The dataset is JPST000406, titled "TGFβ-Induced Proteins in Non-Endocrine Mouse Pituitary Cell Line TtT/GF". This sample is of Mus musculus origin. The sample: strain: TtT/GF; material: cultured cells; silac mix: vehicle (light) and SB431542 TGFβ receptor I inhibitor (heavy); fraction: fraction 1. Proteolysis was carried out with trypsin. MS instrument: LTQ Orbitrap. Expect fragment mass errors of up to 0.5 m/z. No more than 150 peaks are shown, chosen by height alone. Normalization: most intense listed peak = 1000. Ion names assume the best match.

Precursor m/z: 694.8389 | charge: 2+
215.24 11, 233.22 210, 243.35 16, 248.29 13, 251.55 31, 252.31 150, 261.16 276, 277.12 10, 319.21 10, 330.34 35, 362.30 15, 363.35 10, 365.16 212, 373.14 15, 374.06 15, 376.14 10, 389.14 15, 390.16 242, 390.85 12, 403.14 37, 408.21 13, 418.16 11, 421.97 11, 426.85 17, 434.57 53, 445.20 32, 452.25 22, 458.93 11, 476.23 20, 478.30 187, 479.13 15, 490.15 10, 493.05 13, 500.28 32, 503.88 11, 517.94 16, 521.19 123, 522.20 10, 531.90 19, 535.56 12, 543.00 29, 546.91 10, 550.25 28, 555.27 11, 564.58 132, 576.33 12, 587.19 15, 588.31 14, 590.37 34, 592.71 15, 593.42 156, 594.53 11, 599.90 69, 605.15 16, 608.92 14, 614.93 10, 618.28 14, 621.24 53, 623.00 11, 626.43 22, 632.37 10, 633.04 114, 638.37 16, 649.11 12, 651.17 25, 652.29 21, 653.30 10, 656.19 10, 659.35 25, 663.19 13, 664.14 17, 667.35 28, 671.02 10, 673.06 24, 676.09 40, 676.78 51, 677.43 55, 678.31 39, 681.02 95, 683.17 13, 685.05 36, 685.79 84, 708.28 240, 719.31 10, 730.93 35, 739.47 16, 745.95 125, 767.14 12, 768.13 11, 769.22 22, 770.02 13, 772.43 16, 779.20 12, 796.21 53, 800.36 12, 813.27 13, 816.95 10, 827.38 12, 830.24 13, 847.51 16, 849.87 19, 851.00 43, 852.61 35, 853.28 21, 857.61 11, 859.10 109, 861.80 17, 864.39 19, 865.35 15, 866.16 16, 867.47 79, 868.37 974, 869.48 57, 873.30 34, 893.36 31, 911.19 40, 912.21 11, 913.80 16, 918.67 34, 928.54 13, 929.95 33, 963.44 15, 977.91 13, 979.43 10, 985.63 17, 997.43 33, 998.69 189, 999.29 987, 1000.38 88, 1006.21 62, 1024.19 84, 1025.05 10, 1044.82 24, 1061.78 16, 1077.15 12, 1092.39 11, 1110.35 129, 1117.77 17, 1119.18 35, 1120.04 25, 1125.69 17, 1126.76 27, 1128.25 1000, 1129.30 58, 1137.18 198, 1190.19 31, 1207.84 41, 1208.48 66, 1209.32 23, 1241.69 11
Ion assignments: 252.31 -> y2; 365.16 -> y3; 478.30 -> y4; 593.42 -> y5; 708.28 -> y6; 868.37 -> y7; 999.29 -> y8; 500.28 -> y8++; 1128.25 -> y9; 564.58 -> y9++; 621.24 -> y10++; 261.16 -> b2; 390.16 -> b3; 521.19 -> b4; 681.02 -> b5; 796.21 -> b6; 911.19 -> b7; 1024.19 -> b8; 1137.18 -> b9; 1208.48 -> b10; 1110.35 -> y9-H2O; 893.36 -> b7-H2O; 1006.21 -> b8-H2O; 233.22 -> a2; 685.79 -> parent-H2O++; 479.13 -> y4 13C; 522.20 -> b4 13C; 594.53 -> y5 13C; 869.48 -> y7 13C; 912.21 -> b7 13C; 1000.38 -> y8 13C; 1025.05 -> b8 13C; 1129.30 -> y9 13C; 1209.32 -> b10 13C
ID: FLEMC(+57.02)DDLLAR(+6.02)
Confidence in the match: 0.99
Formula: C53[13C]6H95N15O19S2 | Monoisotopic mass: 1387.6571 Da | Intensity explained: 68% | Cleavages seen: 10 of 10 | Protein match: Heat shock 70 kDa protein 4 (Hspa4, Q61316) | Position in protein: 306-316 | Taxon: Mus musculus